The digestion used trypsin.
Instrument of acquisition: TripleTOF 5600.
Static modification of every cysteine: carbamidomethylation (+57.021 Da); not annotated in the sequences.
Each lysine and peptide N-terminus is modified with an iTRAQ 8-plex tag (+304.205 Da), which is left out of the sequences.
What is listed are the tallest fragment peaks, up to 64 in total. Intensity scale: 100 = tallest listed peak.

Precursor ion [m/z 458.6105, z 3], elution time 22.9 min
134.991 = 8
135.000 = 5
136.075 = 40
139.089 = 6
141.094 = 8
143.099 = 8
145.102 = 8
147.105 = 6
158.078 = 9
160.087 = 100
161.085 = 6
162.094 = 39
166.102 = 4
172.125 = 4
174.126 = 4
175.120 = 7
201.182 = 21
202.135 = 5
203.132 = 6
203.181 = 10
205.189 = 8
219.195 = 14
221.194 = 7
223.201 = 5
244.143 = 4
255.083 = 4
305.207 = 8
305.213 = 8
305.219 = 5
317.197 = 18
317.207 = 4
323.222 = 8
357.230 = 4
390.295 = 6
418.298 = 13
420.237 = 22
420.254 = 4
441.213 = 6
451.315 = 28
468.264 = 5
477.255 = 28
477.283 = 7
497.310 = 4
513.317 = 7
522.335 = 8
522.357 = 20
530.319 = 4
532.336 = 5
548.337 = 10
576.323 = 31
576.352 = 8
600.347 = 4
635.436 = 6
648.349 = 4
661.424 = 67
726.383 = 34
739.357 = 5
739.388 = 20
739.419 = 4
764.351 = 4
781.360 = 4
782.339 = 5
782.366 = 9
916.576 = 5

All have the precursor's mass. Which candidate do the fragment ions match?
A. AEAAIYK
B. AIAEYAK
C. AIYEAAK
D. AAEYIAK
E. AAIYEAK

(D)
Ion types: b and y; matched: 2 for A, 2 for B, 2 for C, 5 for D and 2 for E.

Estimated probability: 95%
Labelled peaks:
136.075: immonium Y
305.213: cleaved tag
451.315: y1+
522.357: y2+
548.337: a3+
576.323: b3+
635.436: y3+
739.388: b4+